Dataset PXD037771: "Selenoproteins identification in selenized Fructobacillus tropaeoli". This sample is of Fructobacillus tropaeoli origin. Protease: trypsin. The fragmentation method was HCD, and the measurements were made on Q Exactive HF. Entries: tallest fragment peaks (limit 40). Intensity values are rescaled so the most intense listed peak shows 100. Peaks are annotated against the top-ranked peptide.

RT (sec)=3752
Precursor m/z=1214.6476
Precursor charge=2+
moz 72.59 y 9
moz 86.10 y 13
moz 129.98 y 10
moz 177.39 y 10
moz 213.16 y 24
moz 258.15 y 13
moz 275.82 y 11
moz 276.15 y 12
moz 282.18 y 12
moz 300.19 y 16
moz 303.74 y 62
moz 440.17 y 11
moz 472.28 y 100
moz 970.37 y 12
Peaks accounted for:
276.15	y2
472.28	y4
213.16	b2
300.19	b3
258.15	y2-H2O
282.18	b3-H2O
86.10	imm L/I
Call: LVSVANLQVEESTLTGESVPVEK
Conf.: possible
Neutral mass: 2427.281 Da